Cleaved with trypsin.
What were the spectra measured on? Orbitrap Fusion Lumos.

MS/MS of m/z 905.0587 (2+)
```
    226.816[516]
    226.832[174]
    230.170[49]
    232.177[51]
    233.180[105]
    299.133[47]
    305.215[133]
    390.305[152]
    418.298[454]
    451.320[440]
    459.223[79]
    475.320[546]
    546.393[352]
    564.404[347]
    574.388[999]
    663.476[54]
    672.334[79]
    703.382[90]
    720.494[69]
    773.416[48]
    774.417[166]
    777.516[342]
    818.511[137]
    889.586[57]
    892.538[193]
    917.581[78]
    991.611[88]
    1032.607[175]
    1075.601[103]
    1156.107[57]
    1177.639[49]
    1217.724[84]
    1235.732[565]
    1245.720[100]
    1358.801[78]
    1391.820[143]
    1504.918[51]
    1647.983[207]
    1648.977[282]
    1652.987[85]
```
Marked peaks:
451.320 y1
564.404 y2
663.476 y3
720.494 y4
777.516 y5
892.538 y6
991.611 y7
1235.732 y9
1391.820 y11
418.298 b1
475.320 b2
574.388 b3
818.511 b5
917.581 b6
1032.607 b7
1245.720 b10
1358.801 b11
1217.724 y9-H2O
390.305 a1
546.393 a3
889.586 a6
459.223 PFVD internal
305.215 cleaved tag
Suggested sequence: [TMTpro]-IGVPFVDGGVIK[TMTpro], very strong
Chemical formula: C73[13C]14H143N15[15N]4O21
Intensity explained: 72%
Backbone bonds with an ion: 10 of 11
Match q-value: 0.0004
Precursor neutral mass: 1808.103 Da